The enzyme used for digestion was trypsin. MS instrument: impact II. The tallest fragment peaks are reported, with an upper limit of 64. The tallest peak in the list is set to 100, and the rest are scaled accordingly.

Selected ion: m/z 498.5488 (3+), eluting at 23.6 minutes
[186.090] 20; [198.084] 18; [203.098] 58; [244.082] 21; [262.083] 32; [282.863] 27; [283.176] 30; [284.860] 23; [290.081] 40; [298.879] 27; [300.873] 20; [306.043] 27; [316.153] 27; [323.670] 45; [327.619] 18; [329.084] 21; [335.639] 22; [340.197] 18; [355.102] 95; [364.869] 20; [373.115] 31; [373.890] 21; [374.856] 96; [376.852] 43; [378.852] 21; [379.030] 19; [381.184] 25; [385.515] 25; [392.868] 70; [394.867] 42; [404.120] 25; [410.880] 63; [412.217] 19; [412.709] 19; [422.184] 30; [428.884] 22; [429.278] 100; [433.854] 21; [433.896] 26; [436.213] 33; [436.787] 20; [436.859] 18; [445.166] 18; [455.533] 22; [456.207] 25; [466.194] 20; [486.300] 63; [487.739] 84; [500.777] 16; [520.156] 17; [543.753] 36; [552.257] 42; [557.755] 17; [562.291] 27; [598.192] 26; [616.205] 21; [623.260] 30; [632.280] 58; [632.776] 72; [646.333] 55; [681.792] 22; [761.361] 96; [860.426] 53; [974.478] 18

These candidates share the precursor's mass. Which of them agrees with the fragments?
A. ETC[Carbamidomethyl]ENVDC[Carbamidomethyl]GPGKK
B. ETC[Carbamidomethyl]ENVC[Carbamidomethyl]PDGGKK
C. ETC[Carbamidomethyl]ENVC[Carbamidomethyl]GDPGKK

The answer is A. Series b and y, matched ions: 11 for A, 7 for B and 8 for C.

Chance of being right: 0.99
Peak annotations:
ion	m/z
internal-PGK	283.176
y6 2+	323.670
internal-GPGK	340.197
b3-H2O	373.115
y7 2+	381.184
internal-C[Carbamidomethyl]EN	404.120
y4	429.278
y12 3+	455.533
y5	486.300
y9 2+	487.739
y10-NH3 2+	543.753
y10 2+	552.257
b5-H2O	616.205
y11-H2O 2+	623.260
y11 2+	632.280
y6	646.333
y7	761.361
y8	860.426
y9	974.478